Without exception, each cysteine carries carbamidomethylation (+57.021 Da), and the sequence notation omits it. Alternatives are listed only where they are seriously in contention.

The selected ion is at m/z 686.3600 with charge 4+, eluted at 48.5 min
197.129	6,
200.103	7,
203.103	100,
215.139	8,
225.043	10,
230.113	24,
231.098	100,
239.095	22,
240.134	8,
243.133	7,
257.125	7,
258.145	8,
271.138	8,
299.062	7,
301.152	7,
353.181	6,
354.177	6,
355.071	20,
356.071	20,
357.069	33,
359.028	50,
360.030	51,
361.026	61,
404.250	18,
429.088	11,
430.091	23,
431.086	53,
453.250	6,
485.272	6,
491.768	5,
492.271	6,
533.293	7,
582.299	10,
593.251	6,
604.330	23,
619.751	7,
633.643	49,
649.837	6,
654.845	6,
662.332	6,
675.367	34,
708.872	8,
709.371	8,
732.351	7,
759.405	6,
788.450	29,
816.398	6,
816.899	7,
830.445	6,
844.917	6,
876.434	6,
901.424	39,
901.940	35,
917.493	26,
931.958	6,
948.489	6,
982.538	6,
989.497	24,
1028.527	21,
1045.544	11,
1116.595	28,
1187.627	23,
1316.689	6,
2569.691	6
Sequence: TELEN[+0.9840]KLQQQLTQAAQELAAEKEK, 20%; else TELENKLQQ[+0.9840]QLTQAAQELAAEKEK, 20%; else TELENKLQQQ[+0.9840]LTQAAQELAAEKEK, 20%; else TELENKLQ[+0.9840]QQLTQAAQELAAEKEK, 15%; else anything else, 25%
The fragments leave the site open.
Neutral mass: 2741.411 Da
Fragment assignments for the first candidate:
m/z 231.098: b2
m/z 203.103: a2
m/z 675.367: y6
m/z 788.450: y7
m/z 1116.595: y10
m/z 917.493: y8
m/z 604.330: y5
m/z 1187.627: y11
m/z 1028.527: y9-NH3
m/z 404.250: y3
m/z 1045.544: y9
m/z 709.371: y13(2+) isotope
m/z 258.145: y2-H2O
m/z 708.872: y13(2+)
m/z 271.138: QAA internal
m/z 533.293: y4
m/z 301.152: TQA internal
m/z 654.845: b11-H2O(2+)
m/z 948.489: y17-H2O(2+)
m/z 649.837: y12-NH3(2+)
m/z 485.272: N[+0.9840]KLQ internal

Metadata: The sample was sourced from Homo sapiens. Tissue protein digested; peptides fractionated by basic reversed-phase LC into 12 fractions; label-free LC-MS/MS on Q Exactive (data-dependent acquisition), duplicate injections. The sample: material: lung tissue; clinical group: adjacent non-tumor lung; method: label-free LC-MS/MS, Q Exactive, basic reversed-phase fractionation; fraction: bRPLC fraction 01. Protein digestion was performed with trypsin. Ion dissociation was performed by HCD.